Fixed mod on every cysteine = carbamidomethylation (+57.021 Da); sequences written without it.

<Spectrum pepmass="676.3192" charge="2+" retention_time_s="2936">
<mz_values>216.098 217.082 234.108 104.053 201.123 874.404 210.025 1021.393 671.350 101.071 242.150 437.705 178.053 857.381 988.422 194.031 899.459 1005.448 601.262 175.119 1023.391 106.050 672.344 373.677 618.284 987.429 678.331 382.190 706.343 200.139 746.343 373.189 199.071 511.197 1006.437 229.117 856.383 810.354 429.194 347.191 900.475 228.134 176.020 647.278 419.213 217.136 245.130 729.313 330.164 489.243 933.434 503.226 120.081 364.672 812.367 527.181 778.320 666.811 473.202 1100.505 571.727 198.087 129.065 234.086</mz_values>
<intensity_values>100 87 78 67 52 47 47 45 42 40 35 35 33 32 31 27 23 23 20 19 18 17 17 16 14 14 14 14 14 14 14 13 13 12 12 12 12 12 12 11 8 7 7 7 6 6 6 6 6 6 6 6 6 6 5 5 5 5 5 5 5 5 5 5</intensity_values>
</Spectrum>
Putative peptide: QVFNEQQMIQS
Conf.: 0.99
Runners-up: none found
Elemental formula: C57H90N16O20S | Monoisotopic mass: 1350.6238 Da | Mass error: +0.0 ppm | Explained intensity: 55% | Bond coverage: 8 of 10 | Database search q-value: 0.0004 | Source protein: Photosystem I-associated linker protein CpcL (cpcL, P74625) | Location: 52-62 | Species: Synechocystis sp. | Observed mass: 1350.624 Da
Identified fragments:
* 106.05 = y_1+ +S
* 234.11 = y_2+ +Q
* 347.19 = y_3+ +I
* 228.13 = b_2+ +QV
* 489.24 = b_4+ +FN
* 618.28 = b_5+ +E
* 746.34 = b_6+ +Q
* 874.40 = b_7+ +Q
* 1005.45 = b_8+ +M
* 216.10 = y_2-H2O+
* 217.08 = y_2-NH3+
* 330.16 = y_3-NH3+
* 601.26 = b_5-NH3+
* 729.31 = b_6-NH3+
* 856.38 = b_7-H2O+
* 857.38 = b_7-NH3+
* 987.43 = b_8-H2O+
* 988.42 = b_8-NH3+
* 1100.51 = b_9-H2O+
* 101.07 = a_1+
* 200.14 = a_2+
* 217.14 = internal MI-CO
* 242.15 = internal IQ
* 245.13 = internal MI
* 373.19 = internal QMI
* 104.05 = imm(M)
* 120.08 = imm(F)

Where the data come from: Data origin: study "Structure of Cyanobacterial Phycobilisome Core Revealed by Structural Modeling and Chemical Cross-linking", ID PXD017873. Biological source: Synechocystis sp. PCC 6803 substr. GT-S. Recorded for this sample: treatment: BS3 chemical cross-linking. The peptides come from proteins digested with trypsin. Run on Q Exactive HF.